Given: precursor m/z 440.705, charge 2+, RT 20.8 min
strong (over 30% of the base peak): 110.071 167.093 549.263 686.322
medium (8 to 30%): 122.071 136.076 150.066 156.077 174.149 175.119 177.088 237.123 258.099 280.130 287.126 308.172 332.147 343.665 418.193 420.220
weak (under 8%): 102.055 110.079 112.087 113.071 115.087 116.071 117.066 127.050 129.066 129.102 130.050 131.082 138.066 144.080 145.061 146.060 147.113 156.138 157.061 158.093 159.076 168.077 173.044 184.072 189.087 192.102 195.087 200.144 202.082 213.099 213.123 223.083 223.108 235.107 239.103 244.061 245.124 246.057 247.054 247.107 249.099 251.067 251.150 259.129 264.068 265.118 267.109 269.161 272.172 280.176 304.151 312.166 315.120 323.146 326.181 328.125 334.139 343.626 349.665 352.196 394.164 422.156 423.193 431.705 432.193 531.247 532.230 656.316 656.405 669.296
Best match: [+57.0215]-HHEASSR
Confidence in the match: 70%
Other possibilities: H[+57.0215]HEASSR (confidence 20%)
Protein: Filaggrin (FLG, P20930); Observed mass: 879.395 Da
Marked peaks, assuming the first:
| m/z | ion |
|---|---|
| 102.055 | E immonium |
| 110.071 | H immonium |
| 112.087 | R-NH3 immonium |
| 131.082 | AS-CO internal |
| 158.093 | y1-NH3+ |
| 159.076 | AS internal |
| 167.093 | a1+ |
| 175.119 | y1+ |
| 195.087 | b1+ |
| 245.124 | y2-NH3+ |
| 249.099 | HE-H2O internal |
| 267.109 | HE internal |
| 304.151 | a2+ |
| 332.147 | b2+ |
| 343.665 | y6++ |
| 420.220 | y4+ |
| 432.193 | p-NH3++ |
| 532.230 | b4+ |
| 549.263 | y5+ |
| 669.296 | y6-NH3+ |
| 686.322 | y6+ |

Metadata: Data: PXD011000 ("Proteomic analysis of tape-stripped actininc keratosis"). The material is from Homo sapiens. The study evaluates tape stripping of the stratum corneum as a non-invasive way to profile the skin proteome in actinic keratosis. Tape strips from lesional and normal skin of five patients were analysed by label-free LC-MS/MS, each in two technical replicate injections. Sample conditions: material: skin stratum corneum (tape strip); clinical group: normal skin. Digestion protease: trypsin. The mass spectrometer used was Q Exactive, with HCD as the fragmentation method.